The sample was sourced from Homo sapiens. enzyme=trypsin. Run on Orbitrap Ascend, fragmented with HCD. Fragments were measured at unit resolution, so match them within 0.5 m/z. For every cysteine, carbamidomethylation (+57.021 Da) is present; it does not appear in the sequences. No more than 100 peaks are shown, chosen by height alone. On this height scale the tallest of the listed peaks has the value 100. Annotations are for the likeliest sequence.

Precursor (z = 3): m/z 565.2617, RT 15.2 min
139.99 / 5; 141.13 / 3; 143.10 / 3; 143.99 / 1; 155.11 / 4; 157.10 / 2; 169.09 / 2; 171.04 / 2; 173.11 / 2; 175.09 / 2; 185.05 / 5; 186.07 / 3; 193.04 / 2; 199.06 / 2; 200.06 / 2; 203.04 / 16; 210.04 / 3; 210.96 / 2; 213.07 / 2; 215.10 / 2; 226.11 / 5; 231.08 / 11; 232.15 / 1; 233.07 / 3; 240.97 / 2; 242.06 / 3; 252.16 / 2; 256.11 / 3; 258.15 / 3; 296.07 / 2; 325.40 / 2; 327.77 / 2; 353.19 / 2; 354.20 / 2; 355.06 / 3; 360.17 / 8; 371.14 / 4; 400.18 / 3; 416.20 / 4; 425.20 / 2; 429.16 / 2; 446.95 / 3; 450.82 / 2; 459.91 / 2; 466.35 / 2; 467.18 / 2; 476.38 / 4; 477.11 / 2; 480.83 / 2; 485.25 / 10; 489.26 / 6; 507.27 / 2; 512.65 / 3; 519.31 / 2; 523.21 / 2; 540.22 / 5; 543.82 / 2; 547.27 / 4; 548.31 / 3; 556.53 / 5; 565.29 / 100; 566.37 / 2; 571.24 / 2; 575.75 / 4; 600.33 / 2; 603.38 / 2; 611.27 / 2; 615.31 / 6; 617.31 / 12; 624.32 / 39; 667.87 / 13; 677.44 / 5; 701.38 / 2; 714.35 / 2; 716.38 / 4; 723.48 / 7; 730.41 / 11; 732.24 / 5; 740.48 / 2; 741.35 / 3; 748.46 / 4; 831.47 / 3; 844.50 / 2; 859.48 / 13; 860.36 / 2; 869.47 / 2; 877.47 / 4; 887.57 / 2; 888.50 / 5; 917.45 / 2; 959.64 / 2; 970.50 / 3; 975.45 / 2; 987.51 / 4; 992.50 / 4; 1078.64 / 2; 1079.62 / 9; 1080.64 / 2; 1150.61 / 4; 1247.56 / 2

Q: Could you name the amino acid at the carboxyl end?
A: Residue: lysine (K).

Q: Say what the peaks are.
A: 624.32 (y(12)++), 203.04 (a(2)), 667.87 (y(13)++), 730.41 (y(7)-H2O), 231.08 (b(2)), 1079.62 (y(10)), 360.17 (b(3)), 723.48 (y(14)-H2O++), 615.31 (b(6)), 540.22 (y(10)++), 677.44 (y(6)), 732.24 (y(14)++), 226.11 (y(2)), 992.50 (y(9)), 877.47 (y(8)), 575.75 (y(11)++), 748.46 (y(7)), 155.11 (y(1)), 1150.61 (y(11)), 400.18 (b(8)-H2O++), 1247.56 (y(12)), 429.16 (b(4)-H2O), 213.07 (b(2)-H2O), 603.38 (y(5)-NH3), 1080.64 (y(10) M+1)

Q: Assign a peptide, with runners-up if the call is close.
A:
1. TEESPASDEAGEK[Label:13C(6)15N(2)]EAK[Label:13C(6)15N(2)] (secure, 99%)

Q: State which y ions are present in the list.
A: y1, y2, y6, y7, y8, y9, y10, y11, y12, y13 and y14.